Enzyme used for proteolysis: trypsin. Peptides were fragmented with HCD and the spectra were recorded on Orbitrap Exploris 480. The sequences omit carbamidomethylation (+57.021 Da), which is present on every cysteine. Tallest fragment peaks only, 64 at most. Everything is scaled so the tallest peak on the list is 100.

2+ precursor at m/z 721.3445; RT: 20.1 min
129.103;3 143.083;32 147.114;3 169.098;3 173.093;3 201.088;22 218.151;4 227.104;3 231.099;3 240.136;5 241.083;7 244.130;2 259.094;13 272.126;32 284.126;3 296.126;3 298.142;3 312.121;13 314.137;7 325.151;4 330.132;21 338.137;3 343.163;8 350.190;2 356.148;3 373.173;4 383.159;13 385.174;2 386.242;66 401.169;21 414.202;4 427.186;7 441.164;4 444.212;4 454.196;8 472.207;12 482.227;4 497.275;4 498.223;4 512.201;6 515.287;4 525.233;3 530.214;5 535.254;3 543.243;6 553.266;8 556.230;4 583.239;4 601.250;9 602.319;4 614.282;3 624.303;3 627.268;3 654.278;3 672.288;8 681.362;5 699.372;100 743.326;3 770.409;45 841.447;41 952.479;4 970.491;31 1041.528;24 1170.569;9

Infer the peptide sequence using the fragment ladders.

Charge 2+ and m/z 721.3445 put the neutral mass of the precursor at 1440.674 Da.

Series: y; read from: C-terminus; start: water plus a proton (19.018):
y1 147.114: +128.096 = K
y2 218.151: +71.037 = A
y4 386.242: +168.091 = possibly A + P (order not shown)
y5 515.287: +129.045 = E
y6 602.319: +87.032 = S
y7 699.372: +97.053 = P
y8 770.409: +71.037 = A
y9 841.447: +71.038 = A
y10 970.491: +129.044 = E
y11 1041.528: +71.037 = A
y12 1170.569: +129.041 = E
MH+ exceeds the last y ion by 271.11, corresponding to possibly D + R (order not shown)

b series | from N-terminus | start H+ (1.007):
b2 143.083: +142.076 = a gap consistent with A + A
b3 272.126: +129.043 = E
b4 401.169: +129.043 = E
b5 472.207: +71.038 = A
b6 601.250: +129.043 = E
b7 672.288: +71.038 = A
b8 743.326: +71.038 = A

These steps get as far as <142.076>EEAEAAPSE<168.091>AK, leaving the gaps open.

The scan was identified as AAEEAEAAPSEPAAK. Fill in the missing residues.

AA accounts for the 142.076 gap (calc. 142.074).
PA accounts for the 168.091 gap (calc. 168.090).
Calculated mass 1440.673 Da; observed 1440.674 Da.

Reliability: 0.99
Annotated peaks: 699.372 [y7]; 386.242 [y4]; 770.409 [y8]; 841.447 [y9]; 272.126 [b3]; 143.083 [b2]; 970.491 [y10]; 1041.528 [y11]; 201.088 [int AE]; 330.132 [int AEE]; 401.169 [b4]; 259.094 [int EE]; 383.159 [b4-H2O]; 312.121 [int AEE-H2O]; 472.207 [b5]; 1170.569 [y12]; 601.250 [b6]; 672.288 [b7]; 553.266 [int PSEPAA]; 454.196 [b5-H2O]; 343.163 [int AEAA]; 241.083 [int EE-H2O]; 314.137 [int PSE]; 240.136 [int AAP]; 681.362 [y7-H2O]; 602.319 [y6]; 497.275 [y5-H2O]; 952.479 [y10-H2O]; 218.151 [y2]; 373.173 [a4]; 482.227 [int PSEPA]; 583.239 [b6-H2O]; 515.287 [y5]; 444.212 [a5]; 169.098 [int AP]; 296.126 [int PSE-H2O]; 227.104 [int EP]; 147.114 [y1]; 298.142 [int EPA]; 743.326 [b8]; 231.099 [int EE-CO]; 173.093 [int AE-CO]; 654.278 [b7-H2O]; 129.103 [y1-H2O]; 350.190 [y7^2]; 244.130 [a3]; 385.174 [int APSE]